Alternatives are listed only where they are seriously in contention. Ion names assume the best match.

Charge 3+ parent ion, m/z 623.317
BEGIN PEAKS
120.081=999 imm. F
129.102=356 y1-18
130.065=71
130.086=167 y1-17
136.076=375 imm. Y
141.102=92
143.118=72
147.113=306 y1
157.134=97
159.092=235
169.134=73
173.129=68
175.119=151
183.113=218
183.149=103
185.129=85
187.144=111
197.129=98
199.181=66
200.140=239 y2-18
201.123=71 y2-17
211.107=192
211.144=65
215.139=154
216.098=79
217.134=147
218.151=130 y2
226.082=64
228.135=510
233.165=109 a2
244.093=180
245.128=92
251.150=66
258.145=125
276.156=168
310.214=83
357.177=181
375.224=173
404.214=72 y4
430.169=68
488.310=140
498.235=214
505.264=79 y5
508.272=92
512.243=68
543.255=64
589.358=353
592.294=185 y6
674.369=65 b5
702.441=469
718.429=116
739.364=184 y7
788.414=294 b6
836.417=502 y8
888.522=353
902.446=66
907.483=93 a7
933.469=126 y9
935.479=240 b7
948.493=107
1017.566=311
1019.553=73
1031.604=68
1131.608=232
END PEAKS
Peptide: FLLHYNFPPFSTGEAK (confident, 99%)
Elemental formula: C91H126N20O23
Theoretical neutral mass: 1866.9305 Da
Observed mass: 1866.929 Da
Probable second peptide in the scan: INEWLTLVEK (2+, m/z 622.85): b2 228.135, y2 276.156, b3 357.177, y3 375.224, y4 488.310, b4 543.255, y5 589.358, y6 702.441, y7 888.522, y8 1017.566, y9 1131.608

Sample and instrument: Peptides were produced with trypsin as the protease. The peptide ions were fragmented by HCD; the mass spectrometer was Q Exactive HF.